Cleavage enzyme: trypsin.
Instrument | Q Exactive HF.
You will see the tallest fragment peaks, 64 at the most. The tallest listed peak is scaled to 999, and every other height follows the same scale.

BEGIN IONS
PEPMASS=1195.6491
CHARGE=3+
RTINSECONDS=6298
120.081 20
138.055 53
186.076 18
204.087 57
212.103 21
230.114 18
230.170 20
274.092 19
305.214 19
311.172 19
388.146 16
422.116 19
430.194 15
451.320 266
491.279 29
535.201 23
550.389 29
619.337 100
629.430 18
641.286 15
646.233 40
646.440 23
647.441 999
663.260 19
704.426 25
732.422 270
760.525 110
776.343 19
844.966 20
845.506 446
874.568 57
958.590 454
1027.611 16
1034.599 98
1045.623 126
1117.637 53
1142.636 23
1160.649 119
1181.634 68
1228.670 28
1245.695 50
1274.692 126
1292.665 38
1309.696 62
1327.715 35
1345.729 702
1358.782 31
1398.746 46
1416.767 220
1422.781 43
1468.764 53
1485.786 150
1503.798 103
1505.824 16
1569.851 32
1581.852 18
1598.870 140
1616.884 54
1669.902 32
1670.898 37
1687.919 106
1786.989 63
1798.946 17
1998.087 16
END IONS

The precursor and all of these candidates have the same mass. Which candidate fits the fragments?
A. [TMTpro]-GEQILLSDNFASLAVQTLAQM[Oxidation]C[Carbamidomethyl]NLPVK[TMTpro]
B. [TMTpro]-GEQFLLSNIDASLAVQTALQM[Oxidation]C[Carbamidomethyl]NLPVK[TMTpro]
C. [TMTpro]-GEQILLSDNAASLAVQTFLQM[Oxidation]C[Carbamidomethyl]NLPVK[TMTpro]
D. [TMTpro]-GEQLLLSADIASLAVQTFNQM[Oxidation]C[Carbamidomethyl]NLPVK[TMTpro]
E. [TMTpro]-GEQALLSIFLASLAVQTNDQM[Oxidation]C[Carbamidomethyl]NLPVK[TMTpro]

Best fit: C

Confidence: near certain, 99%
Peak annotations:
647.441  y3
1345.729  b10
958.590  b6
845.506  b5
732.422  b4
451.320  y1
1416.767  b11
1485.786  b12-18
1598.870  b13-18
1045.623  b7
1274.692  b9
1160.649  b8
760.525  y4
1687.919  b14
1503.798  b12
619.337  b3
1034.599  y6
1181.634  y7
1786.989  b15
1309.696  y8
874.568  y5
1616.884  b13
1117.637  y7-64
1245.695  y8-64
1398.746  b11-18
1422.781  y9
1292.665  y8-17
1670.898  y11
1327.715  b10-18
1569.851  y10
1669.902  b14-18
1358.782  y9-64
550.389  y2
491.279  b2
704.426  a4
1142.636  b8-18
535.201  internal M[Oxidation]C[Carbamidomethyl]NL
212.103  internal QT-18
120.081  Imm-F
305.214  whole tag
422.116  internal M[Oxidation]C[Carbamidomethyl]N
230.114  internal QT
629.430  y3-18
1798.946  y12
1027.611  b7-18
388.146  internal SDNA
1998.087  b17-18
430.194  internal LSDN